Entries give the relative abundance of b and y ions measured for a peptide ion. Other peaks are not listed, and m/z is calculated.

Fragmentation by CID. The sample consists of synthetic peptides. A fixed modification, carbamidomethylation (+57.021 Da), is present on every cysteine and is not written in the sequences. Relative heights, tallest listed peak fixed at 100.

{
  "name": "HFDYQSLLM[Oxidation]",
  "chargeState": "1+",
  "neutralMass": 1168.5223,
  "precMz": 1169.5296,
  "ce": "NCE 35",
  "ms2": [[400.162, 2.0, "b3"], [479.253, 1.0, "y4"], [563.225, 3.0, "b4"], [607.312, 3.0, "y5"], [691.283, 15.0, "b5"], [770.375, 3.0, "y6"], [778.315, 7.0, "b6"], [885.402, 1.0, "y7"], [891.400, 39.0, "b7"], [1004.484, 100.0, "b8"], [1032.471, 2.0, "y8"]]
}

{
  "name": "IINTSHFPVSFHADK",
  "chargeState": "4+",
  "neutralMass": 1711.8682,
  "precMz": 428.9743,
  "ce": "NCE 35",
  "ms2": [[227.175, 7.0, "b2"], [407.216, 1.0, "b7^2"], [450.732, 4.0, "y8^2"], [458.226, 4.0, "y12^3"], [484.586, 3.0, "b13^3"], [496.241, 100.0, "y13^3"], [524.267, 3.0, "y9^2"], [529.298, 3.0, "b5"], [533.935, 30.0, "y14^3"], [592.796, 1.0, "y10^2"], [636.312, 3.0, "y11^2"], [686.836, 2.0, "y12^2"], [704.336, 2.0, "y6"]]
}

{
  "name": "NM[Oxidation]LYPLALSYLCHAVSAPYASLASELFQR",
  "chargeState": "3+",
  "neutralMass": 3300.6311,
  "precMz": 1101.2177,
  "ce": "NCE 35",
  "ms2": [[375.170, 5.0, "b3"], [450.246, 2.0, "y3"], [538.233, 5.0, "b4"], [563.330, 2.0, "y4"], [642.833, 1.0, "y11^2"], [691.359, 4.0, "y12^2"], [692.373, 3.0, "y5"], [770.394, 2.0, "y14^2"], [779.405, 6.0, "y6"], [819.407, 1.0, "b7"], [832.402, 3.0, "b14^2"], [850.442, 9.0, "y7"], [881.936, 2.0, "b15^2"], [923.976, 2.0, "y17^2"], [925.452, 2.0, "b16^2"], [932.491, 2.0, "b8"], [960.971, 3.0, "b17^2"], [963.526, 3.0, "y8"], [1003.991, 2.0, "y18^2"], [1009.497, 3.0, "b18^2"], [1019.523, 2.0, "b9"], [1050.558, 5.0, "y9"], [1060.533, 3.0, "y19^2"], [1121.595, 4.0, "y10"], [1126.548, 2.0, "b20^2"], [1142.065, 1.0, "y20^2"], [1170.064, 2.0, "b21^2"], [1182.586, 1.0, "b10"], [1185.581, 6.0, "y21^2"], [1226.606, 5.0, "b22^2"], [1242.123, 6.0, "y22^2"], [1262.124, 2.0, "b23^2"], [1277.642, 5.0, "y23^2"], [1284.658, 2.0, "y11"], [1295.670, 1.0, "b11"], [1305.640, 3.0, "b24^2"], [1334.184, 2.0, "y24^2"], [1370.161, 1.0, "b25^2"], [1381.711, 18.0, "y12"], [1382.710, 100.0, "y25^2"], [1426.703, 3.0, "b26^2"], [1452.748, 3.0, "y13"], [1455.701, 2.0, "b12"], [1539.780, 6.0, "y14"], [1564.267, 1.0, "b28^2"], [1592.760, 2.0, "b13"], [1594.301, 1.0, "y28^2"], [1920.935, 1.0, "b17"]]
}

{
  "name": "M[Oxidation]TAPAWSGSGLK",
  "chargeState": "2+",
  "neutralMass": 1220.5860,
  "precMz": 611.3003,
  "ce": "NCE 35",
  "ms2": [[249.090, 27.0, "b2"], [320.127, 14.0, "b3"], [451.740, 3.0, "y9^2"], [461.272, 3.0, "y5"], [487.259, 6.0, "y10^2"], [488.217, 3.0, "b5"], [548.304, 7.0, "y6"], [674.297, 3.0, "b6"], [734.383, 5.0, "y7"], [805.420, 1.0, "y8"], [902.473, 100.0, "y9"], [973.510, 13.0, "y10"], [1075.488, 2.0, "b11"]]
}

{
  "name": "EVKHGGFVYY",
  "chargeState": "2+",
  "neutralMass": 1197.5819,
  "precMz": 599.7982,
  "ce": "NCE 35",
  "ms2": [[345.145, 15.0, "y2"], [509.261, 12.0, "b9^2"], [535.277, 3.0, "y9^2"], [591.281, 100.0, "y4"], [755.383, 2.0, "b7"], [842.383, 2.0, "y7"], [854.452, 9.0, "b8"], [970.478, 3.0, "y8"], [1017.515, 1.0, "b9"]]
}

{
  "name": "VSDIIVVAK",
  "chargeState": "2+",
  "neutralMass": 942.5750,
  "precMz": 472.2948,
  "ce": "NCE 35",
  "ms2": [[147.113, 2.0, "y1"], [187.108, 28.0, "b2"], [218.150, 5.0, "y2"], [302.135, 13.0, "b3"], [317.218, 11.0, "y3"], [379.245, 2.0, "y7^2"], [415.219, 19.0, "b4"], [416.287, 25.0, "y4"], [422.761, 2.0, "y8^2"], [528.303, 11.0, "b5"], [529.371, 54.0, "y5"], [627.371, 7.0, "b6"], [642.455, 21.0, "y6"], [726.440, 5.0, "b7"], [757.482, 100.0, "y7"], [797.477, 2.0, "b8"], [844.514, 34.0, "y8"]]
}

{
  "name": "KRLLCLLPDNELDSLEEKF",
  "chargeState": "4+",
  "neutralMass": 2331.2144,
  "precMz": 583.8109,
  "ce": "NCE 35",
  "ms2": [[166.086, 1.0, "y1"], [294.181, 2.0, "y2"], [376.695, 1.0, "y6^2"], [423.224, 3.0, "y3"], [434.208, 1.0, "y7^2"], [449.289, 7.0, "b7^2"], [451.583, 8.0, "b11^3"], [489.278, 8.0, "b12^3"], [490.750, 3.0, "y8^2"], [527.620, 2.0, "b13^3"], [552.266, 11.0, "y4"], [555.329, 3.0, "b9^2"], [556.631, 7.0, "b14^3"], [594.326, 2.0, "b15^3"], [612.350, 6.0, "b10^2"], [637.340, 6.0, "b16^3"], [665.350, 3.0, "y5"], [676.871, 23.0, "b11^2"], [680.354, 9.0, "b17^3"], [723.052, 100.0, "b18^3"], [733.413, 5.0, "b12^2"], [752.383, 6.0, "y6"], [790.927, 5.0, "b13^2"], [834.443, 8.0, "b14^2"], [867.409, 9.0, "y7"], [890.985, 4.0, "b15^2"], [955.506, 5.0, "b16^2"], [980.494, 2.0, "y8"], [1020.028, 18.0, "b17^2"]]
}

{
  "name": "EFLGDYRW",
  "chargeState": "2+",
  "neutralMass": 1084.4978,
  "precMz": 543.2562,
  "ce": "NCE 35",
  "ms2": [[205.097, 33.8, "y1"], [277.118, 23.5, "b2"], [361.198, 45.6, "y2"], [390.202, 13.2, "b3"], [405.201, 79.4, "y6^2"], [441.211, 14.7, "b7^2"], [447.224, 5.9, "b4"], [478.735, 5.9, "y7^2"], [524.262, 100.0, "y3"]]
}

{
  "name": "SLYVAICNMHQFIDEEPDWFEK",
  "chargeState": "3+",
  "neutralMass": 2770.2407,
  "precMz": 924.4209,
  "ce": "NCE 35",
  "ms2": [[362.669, 1.0, "y5^2"], [364.187, 10.0, "b3"], [411.195, 4.0, "y6^2"], [423.224, 7.0, "y3"], [463.255, 7.0, "b4"], [534.292, 9.0, "b5"], [595.278, 4.0, "b10^2"], [597.751, 3.0, "y9^2"], [609.303, 7.0, "y4"], [647.376, 11.0, "b6"], [654.293, 5.0, "y10^2"], [659.308, 8.0, "b11^2"], [724.330, 9.0, "y5"], [727.827, 3.0, "y11^2"], [732.842, 47.0, "b12^2"], [789.384, 31.0, "b13^2"], [791.857, 5.0, "y12^2"], [807.407, 9.0, "b7"], [821.383, 100.0, "y6"], [846.897, 24.0, "b14^2"], [860.386, 22.0, "y13^2"], [911.419, 26.0, "b15^2"], [950.425, 23.0, "y7"], [975.940, 63.0, "b16^2"], [982.928, 16.0, "y15^2"], [1024.466, 3.0, "b17^2"], [1052.490, 7.0, "b9"], [1062.943, 49.0, "y16^2"], [1079.468, 19.0, "y8"], [1081.980, 9.0, "b18^2"], [1119.485, 46.0, "y17^2"], [1155.004, 67.0, "y18^2"], [1175.019, 30.0, "b19^2"], [1189.549, 5.0, "b10"], [1194.495, 53.0, "y9"], [1204.538, 40.0, "y19^2"], [1248.554, 14.0, "b20^2"], [1286.070, 36.0, "y20^2"], [1307.579, 13.0, "y10"], [1313.075, 7.0, "b21^2"], [1317.608, 5.0, "b11"], [1342.612, 2.0, "y21^2"], [1454.647, 2.0, "y11"], [1464.676, 13.0, "b12"], [1577.760, 11.0, "b13"], [1692.787, 2.0, "b14"], [1950.872, 3.0, "b16"]]
}